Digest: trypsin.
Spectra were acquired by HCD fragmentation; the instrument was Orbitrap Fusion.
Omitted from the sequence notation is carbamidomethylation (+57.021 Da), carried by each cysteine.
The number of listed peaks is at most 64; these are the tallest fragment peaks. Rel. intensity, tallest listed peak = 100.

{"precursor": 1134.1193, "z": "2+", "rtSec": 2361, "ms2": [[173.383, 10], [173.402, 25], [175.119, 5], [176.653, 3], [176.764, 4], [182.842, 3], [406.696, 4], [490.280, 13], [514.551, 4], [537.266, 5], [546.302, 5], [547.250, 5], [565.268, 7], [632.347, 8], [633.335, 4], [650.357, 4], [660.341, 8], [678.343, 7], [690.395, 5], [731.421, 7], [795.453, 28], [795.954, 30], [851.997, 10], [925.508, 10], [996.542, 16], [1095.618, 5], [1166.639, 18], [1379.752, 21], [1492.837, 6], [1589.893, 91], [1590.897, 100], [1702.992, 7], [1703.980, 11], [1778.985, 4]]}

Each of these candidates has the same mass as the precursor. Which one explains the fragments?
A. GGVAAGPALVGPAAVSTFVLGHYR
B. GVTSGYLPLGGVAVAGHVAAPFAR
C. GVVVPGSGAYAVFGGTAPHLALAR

Option: B; peptide: GVTSGYLPLGGVAVAGHVAAPFAR. For the b and y ions, the match counts are 1 for A, 16 for B and 1 for C.

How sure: very high
Peak identities: 175.12 y1+, 490.28 y4+, 537.27 a6+, 547.25 b6-H2O+, 565.27 b6+, 632.35 y6+, 650.36 a7+, 660.34 b7-H2O+, 678.34 b7+, 731.42 y7+, 795.45 y17++, 795.95 y17++ M+1, 852.00 y18++, 925.51 y9+, 996.54 y10+, 1095.62 y11+, 1166.64 y12+, 1379.75 y15+, 1492.84 y16+, 1589.89 y17+, 1590.90 y17+ M+1, 1702.99 y18+